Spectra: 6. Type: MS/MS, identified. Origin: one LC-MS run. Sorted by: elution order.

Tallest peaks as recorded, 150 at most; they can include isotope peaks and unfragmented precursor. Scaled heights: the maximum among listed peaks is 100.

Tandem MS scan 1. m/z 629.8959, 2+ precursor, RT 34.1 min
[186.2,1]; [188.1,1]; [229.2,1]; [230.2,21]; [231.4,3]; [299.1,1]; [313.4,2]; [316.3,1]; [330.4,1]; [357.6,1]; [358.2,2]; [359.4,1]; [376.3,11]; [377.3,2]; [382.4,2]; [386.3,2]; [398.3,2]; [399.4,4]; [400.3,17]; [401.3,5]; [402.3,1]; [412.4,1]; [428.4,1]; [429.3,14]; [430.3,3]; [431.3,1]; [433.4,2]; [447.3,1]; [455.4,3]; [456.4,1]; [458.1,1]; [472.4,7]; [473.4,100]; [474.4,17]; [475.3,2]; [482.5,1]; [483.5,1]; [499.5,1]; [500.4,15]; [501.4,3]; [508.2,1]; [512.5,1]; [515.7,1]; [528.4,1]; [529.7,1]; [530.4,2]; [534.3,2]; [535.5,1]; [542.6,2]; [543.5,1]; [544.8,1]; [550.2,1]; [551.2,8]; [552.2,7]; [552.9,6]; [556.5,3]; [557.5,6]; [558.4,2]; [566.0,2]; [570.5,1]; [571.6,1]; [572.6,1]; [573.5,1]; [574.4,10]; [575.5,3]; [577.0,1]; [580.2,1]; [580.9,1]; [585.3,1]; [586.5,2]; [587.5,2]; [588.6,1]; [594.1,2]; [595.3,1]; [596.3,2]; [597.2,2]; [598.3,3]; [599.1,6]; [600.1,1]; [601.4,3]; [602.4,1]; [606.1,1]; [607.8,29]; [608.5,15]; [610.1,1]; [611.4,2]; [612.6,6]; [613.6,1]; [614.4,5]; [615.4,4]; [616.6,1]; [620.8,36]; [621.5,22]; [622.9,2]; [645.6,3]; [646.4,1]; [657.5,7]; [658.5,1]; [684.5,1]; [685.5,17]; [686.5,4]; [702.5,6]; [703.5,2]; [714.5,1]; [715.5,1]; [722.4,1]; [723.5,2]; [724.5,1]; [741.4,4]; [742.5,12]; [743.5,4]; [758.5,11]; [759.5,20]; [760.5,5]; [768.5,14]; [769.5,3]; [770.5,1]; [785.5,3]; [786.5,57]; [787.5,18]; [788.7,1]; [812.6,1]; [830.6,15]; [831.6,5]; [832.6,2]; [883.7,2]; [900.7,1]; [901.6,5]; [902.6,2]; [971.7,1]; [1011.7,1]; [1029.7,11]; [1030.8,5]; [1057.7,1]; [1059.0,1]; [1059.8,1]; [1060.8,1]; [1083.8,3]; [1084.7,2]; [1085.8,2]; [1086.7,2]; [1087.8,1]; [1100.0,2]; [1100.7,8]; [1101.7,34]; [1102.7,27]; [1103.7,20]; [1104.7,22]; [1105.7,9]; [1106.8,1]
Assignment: K(+229.16)AAGGATPK(+229.16) (fairly high) or (+229.16)-KAAGGATPK(+229.16) (very low)
Same sequence; the site is what is uncertain.
PTMs: a TMT 6/10/11-plex tag on K1 and a TMT 6/10/11-plex tag on K9
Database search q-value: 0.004
Protein's organism: Homo sapiens
Residues whose order the peaks leave open: none
Peaks accounted for, taking the likeliest candidate: y1+ = 376.3; y2+ = 473.4; y3+ = 574.4; y4+ = 645.6; y5+ = 702.5; y6+ = 759.5; y7+ = 830.6; y8+ = 901.6; b2+ = 429.3; b3+ = 500.4; b5+ = 614.4; b6+ = 685.5; b7+ = 786.5; y1-H2O+ = 358.2; y2-H2O+ = 455.4; y3-H2O+ = 556.5; y6-H2O+ = 741.4; y6-NH3+ = 742.5; b5-H2O+ = 596.3; b7-H2O+ = 768.5; a3+ = 472.4; a7+ = 758.5; prec-H2O++ = 620.8; y1-H2O+ isotope = 359.4; y1+ isotope = 377.3; b2+ isotope = 430.3; y2+ isotope = 474.4; b3+ isotope = 501.4; y3+ isotope = 575.5; y4+ isotope = 646.4; b6+ isotope = 686.5; y5+ isotope = 703.5; y6-NH3+ isotope = 743.5; y6+ isotope = 760.5; b7+ isotope = 787.5; y7+ isotope = 831.6; y8+ isotope = 902.6

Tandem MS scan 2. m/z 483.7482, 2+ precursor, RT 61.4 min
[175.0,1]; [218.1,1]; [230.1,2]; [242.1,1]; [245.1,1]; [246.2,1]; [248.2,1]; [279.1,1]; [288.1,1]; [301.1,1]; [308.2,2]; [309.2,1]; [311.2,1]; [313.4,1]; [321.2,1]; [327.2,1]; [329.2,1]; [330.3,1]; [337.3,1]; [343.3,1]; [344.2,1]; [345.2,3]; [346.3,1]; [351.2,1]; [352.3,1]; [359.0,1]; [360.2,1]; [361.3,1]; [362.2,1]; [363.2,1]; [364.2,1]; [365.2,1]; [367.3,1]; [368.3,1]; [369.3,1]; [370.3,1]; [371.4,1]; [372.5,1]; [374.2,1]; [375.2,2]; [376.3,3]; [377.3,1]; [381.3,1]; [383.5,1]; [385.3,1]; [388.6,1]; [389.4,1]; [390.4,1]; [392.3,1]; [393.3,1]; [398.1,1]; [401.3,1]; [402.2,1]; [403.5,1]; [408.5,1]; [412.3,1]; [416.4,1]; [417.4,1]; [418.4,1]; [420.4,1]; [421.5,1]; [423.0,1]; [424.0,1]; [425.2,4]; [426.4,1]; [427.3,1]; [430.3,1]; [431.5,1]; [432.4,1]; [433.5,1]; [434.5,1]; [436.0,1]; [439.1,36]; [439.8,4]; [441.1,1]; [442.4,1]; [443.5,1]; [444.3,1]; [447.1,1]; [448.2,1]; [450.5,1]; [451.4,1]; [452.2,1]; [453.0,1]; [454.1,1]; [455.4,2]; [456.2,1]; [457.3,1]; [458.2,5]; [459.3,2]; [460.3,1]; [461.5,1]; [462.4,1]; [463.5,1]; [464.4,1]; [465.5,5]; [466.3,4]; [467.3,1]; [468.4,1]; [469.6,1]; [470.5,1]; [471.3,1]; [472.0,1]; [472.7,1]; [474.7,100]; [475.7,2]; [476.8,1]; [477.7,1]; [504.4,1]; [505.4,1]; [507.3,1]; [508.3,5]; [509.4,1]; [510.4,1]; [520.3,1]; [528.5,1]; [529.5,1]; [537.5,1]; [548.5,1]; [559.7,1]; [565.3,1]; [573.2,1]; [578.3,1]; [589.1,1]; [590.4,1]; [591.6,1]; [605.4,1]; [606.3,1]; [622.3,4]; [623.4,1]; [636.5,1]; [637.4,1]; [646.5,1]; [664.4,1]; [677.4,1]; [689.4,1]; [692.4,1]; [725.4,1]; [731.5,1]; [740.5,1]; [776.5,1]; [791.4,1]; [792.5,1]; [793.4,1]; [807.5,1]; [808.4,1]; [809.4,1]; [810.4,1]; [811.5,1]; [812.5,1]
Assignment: (+229.16)-MFGGPGTA (fairly high)
PTMs: a TMT 6/10/11-plex tag on the N-terminus
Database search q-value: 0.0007
Protein's organism: Homo sapiens
Residues whose order the peaks leave open: M1-F2, P5-A8
Peaks accounted for: y4+ = 345.2; b2+ = 508.3; b4+ = 622.3; prec-H2O++ = 474.7; b2+ isotope = 509.4; b4+ isotope = 623.4

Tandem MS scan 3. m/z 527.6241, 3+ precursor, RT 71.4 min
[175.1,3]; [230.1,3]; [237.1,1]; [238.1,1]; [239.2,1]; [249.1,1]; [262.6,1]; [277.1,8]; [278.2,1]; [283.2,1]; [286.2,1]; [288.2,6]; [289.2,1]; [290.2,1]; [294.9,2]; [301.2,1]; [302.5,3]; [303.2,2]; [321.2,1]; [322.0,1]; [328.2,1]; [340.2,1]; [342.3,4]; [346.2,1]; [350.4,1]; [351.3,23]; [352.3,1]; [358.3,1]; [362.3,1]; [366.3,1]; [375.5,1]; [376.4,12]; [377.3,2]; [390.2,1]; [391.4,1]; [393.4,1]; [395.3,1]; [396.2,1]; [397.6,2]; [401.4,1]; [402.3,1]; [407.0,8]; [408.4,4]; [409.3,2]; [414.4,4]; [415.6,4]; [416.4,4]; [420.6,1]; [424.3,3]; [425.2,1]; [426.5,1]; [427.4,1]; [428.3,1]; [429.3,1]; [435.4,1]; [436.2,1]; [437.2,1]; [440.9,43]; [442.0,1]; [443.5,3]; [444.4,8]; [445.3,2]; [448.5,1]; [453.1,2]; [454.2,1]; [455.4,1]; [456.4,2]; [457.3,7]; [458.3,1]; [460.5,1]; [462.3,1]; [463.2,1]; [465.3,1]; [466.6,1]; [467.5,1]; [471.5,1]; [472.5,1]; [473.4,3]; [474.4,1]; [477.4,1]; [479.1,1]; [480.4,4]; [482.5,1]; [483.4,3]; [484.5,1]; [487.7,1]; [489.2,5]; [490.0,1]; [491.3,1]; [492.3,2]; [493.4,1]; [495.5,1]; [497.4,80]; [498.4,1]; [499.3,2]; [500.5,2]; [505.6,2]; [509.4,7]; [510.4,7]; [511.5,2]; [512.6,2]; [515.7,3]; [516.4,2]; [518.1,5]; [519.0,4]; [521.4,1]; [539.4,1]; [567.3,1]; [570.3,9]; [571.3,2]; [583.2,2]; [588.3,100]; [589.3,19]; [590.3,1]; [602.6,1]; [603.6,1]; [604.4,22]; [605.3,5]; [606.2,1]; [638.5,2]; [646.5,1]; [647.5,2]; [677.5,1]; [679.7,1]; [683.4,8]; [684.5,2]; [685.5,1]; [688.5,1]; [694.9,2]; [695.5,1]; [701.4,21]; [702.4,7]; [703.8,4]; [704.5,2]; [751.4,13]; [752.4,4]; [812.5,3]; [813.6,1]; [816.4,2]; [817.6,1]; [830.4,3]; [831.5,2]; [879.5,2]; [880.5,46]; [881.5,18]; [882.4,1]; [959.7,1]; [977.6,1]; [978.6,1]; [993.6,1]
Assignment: (+229.16)-QVFFELN(+0.98)GQLR (high)
PTMs: a TMT 6/10/11-plex tag on the N-terminus and deamidation on N7
Protein's organism: Homo sapiens
Residues whose order the peaks leave open: Q1-V2, G8-Q9
Peaks accounted for: y1+ = 175.1; y2+ = 288.2; y4+ = 473.4; y5+ = 588.3; y6+ = 701.4; y6++ = 351.3; y7+ = 830.4; b2+ = 457.3; b3+ = 604.4; b4+ = 751.4; b4++ = 376.4; b5+ = 880.5; b5++ = 440.9; b6++ = 497.4; b9++ = 647.5; b10++ = 703.8; y7-H2O++ or y7-NH3++ = 407.0; b2+ isotope = 458.3; y4+ isotope = 474.4; y5+ isotope = 589.3; b3+ isotope = 605.3; y6+ isotope = 702.4; b4+ isotope = 752.4; y7+ isotope = 831.5; b5+ isotope = 881.5

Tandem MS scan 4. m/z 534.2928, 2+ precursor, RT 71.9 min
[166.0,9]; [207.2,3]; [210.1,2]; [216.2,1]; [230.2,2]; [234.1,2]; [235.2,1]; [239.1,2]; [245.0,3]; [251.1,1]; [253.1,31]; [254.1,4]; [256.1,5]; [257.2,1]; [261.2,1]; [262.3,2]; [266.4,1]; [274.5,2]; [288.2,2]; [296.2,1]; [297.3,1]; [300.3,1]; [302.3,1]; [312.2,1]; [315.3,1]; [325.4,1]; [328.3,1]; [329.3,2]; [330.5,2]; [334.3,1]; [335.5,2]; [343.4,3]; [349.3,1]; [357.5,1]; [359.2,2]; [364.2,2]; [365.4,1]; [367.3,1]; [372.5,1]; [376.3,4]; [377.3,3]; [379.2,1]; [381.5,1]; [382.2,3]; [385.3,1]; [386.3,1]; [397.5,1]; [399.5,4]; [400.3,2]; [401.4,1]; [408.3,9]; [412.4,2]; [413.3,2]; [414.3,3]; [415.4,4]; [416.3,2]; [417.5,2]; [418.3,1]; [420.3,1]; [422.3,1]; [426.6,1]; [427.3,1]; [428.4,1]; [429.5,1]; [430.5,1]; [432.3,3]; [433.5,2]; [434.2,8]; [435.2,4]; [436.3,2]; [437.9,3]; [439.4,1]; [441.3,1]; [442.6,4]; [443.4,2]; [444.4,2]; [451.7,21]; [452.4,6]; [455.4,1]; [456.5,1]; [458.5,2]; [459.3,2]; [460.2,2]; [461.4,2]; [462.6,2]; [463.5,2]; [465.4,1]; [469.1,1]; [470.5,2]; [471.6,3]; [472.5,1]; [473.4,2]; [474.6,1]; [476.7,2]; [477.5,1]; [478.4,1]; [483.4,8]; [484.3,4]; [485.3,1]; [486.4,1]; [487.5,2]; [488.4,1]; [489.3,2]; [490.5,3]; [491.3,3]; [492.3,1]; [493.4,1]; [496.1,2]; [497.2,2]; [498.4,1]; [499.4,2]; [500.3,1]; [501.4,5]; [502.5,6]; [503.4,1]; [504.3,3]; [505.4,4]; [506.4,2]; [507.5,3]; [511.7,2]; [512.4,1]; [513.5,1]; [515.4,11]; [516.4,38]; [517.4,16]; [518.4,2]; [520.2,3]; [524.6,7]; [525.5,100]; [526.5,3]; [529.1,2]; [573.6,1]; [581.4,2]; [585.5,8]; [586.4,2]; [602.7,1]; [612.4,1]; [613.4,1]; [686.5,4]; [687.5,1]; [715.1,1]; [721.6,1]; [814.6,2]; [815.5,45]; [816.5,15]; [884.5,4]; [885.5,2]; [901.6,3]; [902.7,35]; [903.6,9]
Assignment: (+229.16)-LLETESF (high)
PTMs: a TMT 6/10/11-plex tag on the N-terminus
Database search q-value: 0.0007
Residues whose order the peaks leave open: L2-E3
Peaks accounted for: y1+ = 166.0; y2+ = 253.1; y3+ = 382.2; y4+ = 483.4; b1+ = 343.4; b3+ = 585.5; b4+ = 686.5; b5+ = 815.5; b6+ = 902.7; b6-H2O+ = 884.5; prec-H2O++ = 525.5; b3+ isotope = 586.4; b4+ isotope = 687.5; b5+ isotope = 816.5; b6-H2O+ isotope = 885.5; b6+ isotope = 903.6

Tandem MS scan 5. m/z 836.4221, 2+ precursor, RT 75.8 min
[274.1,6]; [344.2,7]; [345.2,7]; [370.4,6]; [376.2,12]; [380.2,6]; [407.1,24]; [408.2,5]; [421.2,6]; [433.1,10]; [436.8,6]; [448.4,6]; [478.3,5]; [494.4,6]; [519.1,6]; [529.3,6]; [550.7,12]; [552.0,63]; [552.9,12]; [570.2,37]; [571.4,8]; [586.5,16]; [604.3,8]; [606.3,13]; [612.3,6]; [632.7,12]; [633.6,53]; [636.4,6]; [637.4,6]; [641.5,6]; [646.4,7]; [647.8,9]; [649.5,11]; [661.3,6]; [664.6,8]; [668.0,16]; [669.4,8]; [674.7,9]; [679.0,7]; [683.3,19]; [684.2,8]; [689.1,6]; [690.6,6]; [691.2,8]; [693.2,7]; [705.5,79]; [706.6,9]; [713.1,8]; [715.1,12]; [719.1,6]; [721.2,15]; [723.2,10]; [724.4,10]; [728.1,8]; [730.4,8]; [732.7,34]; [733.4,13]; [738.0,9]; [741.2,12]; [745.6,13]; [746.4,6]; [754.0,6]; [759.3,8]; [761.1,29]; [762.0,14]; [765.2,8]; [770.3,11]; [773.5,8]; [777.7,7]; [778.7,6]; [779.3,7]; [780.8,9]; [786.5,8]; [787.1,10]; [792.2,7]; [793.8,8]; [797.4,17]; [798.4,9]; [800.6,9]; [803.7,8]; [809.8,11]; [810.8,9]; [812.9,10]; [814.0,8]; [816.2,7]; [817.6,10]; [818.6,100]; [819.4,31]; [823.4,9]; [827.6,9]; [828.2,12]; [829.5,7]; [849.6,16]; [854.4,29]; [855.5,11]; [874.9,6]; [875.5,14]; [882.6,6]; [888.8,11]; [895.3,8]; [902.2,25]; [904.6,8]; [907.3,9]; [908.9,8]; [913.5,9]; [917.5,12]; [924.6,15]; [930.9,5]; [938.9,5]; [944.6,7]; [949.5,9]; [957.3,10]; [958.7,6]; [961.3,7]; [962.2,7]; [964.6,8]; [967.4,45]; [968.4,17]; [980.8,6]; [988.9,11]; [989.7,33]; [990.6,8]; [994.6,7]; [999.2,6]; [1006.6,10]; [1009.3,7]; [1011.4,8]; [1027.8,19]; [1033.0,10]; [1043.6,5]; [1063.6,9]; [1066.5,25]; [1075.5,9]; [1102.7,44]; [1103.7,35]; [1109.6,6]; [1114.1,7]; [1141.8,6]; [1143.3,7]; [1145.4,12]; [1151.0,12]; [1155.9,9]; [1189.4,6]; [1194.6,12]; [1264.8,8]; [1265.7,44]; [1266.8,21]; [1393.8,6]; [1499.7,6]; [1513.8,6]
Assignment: (+229.16)-TFQVLGNLYSEGD (high)
PTMs: a TMT 6/10/11-plex tag on the N-terminus
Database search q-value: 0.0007
Protein's organism: Homo sapiens
Residues whose order the peaks leave open: T1-F2, S10-D13
Peaks accounted for: y4+ = 407.1; y5+ = 570.2; y6+ = 683.3; y7+ = 797.4; y8+ = 854.4; y9+ = 967.4; y10+ = 1066.5; y11+ = 1194.6; b2+ = 478.3; b3+ = 606.3; b4+ = 705.5; b5+ = 818.6; b6+ = 875.5; b7+ = 989.7; b8+ = 1102.7; b9+ = 1265.7; y7-H2O+ = 779.3; b5-H2O+ = 800.6; prec-H2O++ = 827.6; y4+ isotope = 408.2; y6+ isotope = 684.2; b4+ isotope = 706.6; y7+ isotope = 798.4; b5+ isotope = 819.4; y8+ isotope = 855.5; y9+ isotope = 968.4; b7+ isotope = 990.6; b8+ isotope = 1103.7; b9+ isotope = 1266.8

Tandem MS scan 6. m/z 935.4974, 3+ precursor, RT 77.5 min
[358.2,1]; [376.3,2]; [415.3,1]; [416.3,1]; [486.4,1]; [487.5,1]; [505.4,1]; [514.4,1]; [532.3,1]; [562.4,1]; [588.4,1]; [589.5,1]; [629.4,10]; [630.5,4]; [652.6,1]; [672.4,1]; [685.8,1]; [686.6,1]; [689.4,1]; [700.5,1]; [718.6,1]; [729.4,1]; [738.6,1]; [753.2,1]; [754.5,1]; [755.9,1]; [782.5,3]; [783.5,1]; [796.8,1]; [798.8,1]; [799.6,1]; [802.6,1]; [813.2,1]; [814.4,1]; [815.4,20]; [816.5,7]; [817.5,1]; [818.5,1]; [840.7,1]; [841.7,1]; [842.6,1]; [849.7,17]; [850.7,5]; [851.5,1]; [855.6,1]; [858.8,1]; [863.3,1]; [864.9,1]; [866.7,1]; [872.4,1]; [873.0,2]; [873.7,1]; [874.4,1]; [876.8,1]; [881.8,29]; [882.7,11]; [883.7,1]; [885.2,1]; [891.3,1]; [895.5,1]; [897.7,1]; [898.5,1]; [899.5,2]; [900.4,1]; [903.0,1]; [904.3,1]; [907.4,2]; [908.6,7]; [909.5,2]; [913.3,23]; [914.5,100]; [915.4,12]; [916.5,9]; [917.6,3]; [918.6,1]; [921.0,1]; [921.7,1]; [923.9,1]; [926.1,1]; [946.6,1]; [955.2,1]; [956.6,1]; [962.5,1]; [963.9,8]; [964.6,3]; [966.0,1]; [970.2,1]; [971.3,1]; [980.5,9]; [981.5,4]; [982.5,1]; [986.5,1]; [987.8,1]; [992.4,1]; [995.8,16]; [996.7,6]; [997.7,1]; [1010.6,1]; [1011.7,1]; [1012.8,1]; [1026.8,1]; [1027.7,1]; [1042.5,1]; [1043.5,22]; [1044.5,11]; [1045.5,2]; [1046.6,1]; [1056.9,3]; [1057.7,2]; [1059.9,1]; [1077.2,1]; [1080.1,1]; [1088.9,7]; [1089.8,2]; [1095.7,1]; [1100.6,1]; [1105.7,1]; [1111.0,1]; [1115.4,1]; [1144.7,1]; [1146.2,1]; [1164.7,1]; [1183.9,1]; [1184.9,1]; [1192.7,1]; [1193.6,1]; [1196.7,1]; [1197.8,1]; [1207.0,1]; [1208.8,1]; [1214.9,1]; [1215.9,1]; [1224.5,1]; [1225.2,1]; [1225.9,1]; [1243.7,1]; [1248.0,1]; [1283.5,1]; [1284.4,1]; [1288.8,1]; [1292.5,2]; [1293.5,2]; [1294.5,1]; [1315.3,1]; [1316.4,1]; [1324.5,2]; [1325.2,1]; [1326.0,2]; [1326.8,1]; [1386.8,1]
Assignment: (+229.16)-QGVDADIN(+0.98)GLRQVLDNLTM(+15.99)EK(+229.16) (high)
PTMs: a TMT 6/10/11-plex tag on the N-terminus, deamidation on N8, oxidation on M19 and a TMT 6/10/11-plex tag on K21
Protein's organism: Homo sapiens
Residues whose order the peaks leave open: Q1-D4, A5-D6, I7-N8, G9-D15, N16-K21
Peaks accounted for: y6+ = 980.5; y13++ = 881.8; y15++ = 995.8; y17++ = 1088.9; b4+ = 629.4; b6+ = 815.4; b8+ = 1043.5; b15++ = 913.3; b4+ isotope = 630.5; b6+ isotope = 816.5; y6+ isotope = 981.5; b8+ isotope = 1044.5

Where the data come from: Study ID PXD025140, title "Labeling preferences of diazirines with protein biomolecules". Material from Homo sapiens was analysed. Sample conditions: strain: SK-N-SH; material: cells; extract: streptavidin enrichment of probe-labelled proteins, tryptic peptides; fraction: fraction 3. Digestion of the proteins employed trypsin. Spectra from Orbitrap Fusion, fragmentation method CID. Low-resolution MS/MS; allow 0.5 m/z on fragment masses.